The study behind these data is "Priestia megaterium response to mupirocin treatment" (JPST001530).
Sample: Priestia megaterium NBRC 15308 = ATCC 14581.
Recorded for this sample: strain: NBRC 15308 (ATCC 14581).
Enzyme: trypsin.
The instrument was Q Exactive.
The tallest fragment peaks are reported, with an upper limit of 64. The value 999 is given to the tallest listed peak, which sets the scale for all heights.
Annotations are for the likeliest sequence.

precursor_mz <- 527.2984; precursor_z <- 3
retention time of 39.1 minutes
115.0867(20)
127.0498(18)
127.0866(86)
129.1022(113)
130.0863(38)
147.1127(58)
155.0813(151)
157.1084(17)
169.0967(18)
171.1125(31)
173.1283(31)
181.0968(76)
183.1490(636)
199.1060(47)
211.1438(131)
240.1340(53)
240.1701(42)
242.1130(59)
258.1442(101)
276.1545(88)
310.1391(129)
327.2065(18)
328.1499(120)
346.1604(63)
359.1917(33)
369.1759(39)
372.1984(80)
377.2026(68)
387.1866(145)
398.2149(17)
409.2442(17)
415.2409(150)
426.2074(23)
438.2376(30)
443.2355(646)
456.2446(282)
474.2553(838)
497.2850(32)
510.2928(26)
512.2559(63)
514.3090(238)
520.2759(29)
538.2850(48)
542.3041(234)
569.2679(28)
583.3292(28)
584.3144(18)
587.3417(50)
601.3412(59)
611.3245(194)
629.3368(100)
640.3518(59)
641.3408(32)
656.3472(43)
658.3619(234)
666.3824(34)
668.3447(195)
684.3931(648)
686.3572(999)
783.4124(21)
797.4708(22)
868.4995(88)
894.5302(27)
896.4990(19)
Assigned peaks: 147.1127 = y1 | 276.1545 = y2 | 377.2026 = y3 | 474.2553 = y4 | 587.3417 = y5 | 684.3931 = y6 | 797.4708 = y7 | 894.5302 = y8 | 372.1984 = b4 | 443.2355 = b5 | 542.3041 = b6 | 629.3368 = b7 | 686.3572 = b8 | 783.4124 = b9 | 896.4990 = b10 | 129.1022 = y1-H2O | 130.0863 = y1-NH3 | 258.1442 = y2-H2O | 359.1917 = y3-H2O | 456.2446 = y4-H2O | 666.3824 = y6-H2O | 426.2074 = b5-NH3 | 611.3245 = b7-H2O | 668.3447 = b8-H2O | 415.2409 = a5 | 514.3090 = a6 | 601.3412 = a7 | 658.3619 = a8 | 868.4995 = a10 | 127.0866 = int(GP-CO) | 155.0813 = int(GP) | 171.1125 = int(AV) | 181.0968 = int(PT-H2O) | 183.1490 = int(PI-CO) | 199.1060 = int(PT) | 211.1438 = int(PI) | 242.1130 = int(SGP) | 310.1391 = int(PTE-H2O) | 328.1499 = int(PTE) | 409.2442 = int(PLPT) | 538.2850 = int(PLPTE)
Likeliest peptide: RSGAAVSGPIPLPTEK (99%)
Modified residues: none
Molecular formula: C69H118N20O22
Monoisotopic mass: 1578.8730 Da
Share of listed intensity explained: 89%
Cleavages seen: 12 of 15
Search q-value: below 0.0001
Protein: Small ribosomal subunit protein uS10 (rpsJ, A0A0B6A6S5)
Residues: 31-46
Organism: Priestia megaterium
Observed mass: 1578.873 Da